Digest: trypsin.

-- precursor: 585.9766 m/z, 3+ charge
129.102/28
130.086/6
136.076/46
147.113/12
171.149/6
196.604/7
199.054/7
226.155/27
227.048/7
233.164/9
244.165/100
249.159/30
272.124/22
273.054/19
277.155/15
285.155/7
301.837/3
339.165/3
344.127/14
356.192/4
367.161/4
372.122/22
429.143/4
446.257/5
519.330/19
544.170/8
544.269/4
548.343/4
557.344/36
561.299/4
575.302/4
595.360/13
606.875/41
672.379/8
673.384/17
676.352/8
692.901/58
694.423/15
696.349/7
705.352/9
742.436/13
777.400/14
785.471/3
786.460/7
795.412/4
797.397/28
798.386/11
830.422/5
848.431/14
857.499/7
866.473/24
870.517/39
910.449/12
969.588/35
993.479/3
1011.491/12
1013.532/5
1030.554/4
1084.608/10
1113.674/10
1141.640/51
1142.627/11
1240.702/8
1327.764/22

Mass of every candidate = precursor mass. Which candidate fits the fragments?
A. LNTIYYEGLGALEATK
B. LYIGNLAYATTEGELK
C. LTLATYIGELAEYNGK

LYIGNLAYATTEGELK (B). Ion types: b and y; matched: 1 for A, 9 for B and 1 for C.

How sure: 99%
Fragment ions:
147.113 → y1
446.257 → y4
575.302 → y5
676.352 → y6
777.400 → y7
848.431 → y8
1011.491 → y9
277.155 → b2
561.299 → b5
129.102 → y1-H2O
130.086 → y1-NH3
830.422 → y8-H2O
993.479 → y9-H2O
544.269 → b5-NH3
249.159 → a2
136.076 → imm Y